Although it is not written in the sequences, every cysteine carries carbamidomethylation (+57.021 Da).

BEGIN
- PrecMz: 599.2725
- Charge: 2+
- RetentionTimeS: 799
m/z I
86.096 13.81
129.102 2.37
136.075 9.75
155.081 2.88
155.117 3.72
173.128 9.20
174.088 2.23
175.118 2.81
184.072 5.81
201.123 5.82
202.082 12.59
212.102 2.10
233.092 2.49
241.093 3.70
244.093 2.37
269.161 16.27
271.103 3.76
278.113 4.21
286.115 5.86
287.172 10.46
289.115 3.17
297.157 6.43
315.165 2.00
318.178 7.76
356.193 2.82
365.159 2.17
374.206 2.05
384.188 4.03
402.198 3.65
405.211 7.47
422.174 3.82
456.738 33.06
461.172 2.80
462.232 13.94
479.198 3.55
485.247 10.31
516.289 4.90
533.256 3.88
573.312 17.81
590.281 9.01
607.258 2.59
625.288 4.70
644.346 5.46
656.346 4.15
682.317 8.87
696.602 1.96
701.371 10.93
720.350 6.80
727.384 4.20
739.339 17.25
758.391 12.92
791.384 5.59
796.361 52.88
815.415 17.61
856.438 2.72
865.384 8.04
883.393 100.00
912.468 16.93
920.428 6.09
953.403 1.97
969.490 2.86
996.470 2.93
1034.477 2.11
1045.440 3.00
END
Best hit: YNEAM[Oxidation]GNAGVR
Probability correct: 90%
Other candidates: -
Mass error: +5.0 ppm
Matched intensity: 13%
Bond coverage: 7 of 10
Source protein: Transmembrane protein (TGME49_204340, S8F2P8)
Neutral mass: 1196.530 Da
Residues whose order the peaks leave open: N7-V10
Fragment ions:
- y6, 573.312
- imm(Y), 136.075
- y7, 720.350
- y9, 920.428
- y8, 791.384
- y5, 516.289
- b2, 278.113
- y8-CH4SO, 727.384
- y7-CH4SO, 656.346
- y1, 175.118
- b4-NH3, 461.172
- y10, 1034.477
Probable second peptide in the scan: GGGGGPGGGAGGGLNR (2+), giving b5 286.115, y7 644.346, y8 701.371, y9 758.391, y10 815.415, y11 912.468, y12 969.490

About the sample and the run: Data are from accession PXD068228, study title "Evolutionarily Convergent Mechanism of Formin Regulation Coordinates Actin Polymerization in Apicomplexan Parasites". Biological source: Toxoplasma gondii ME49. The peptides come from proteins digested with trypsin. Data acquired on Orbitrap Eclipse.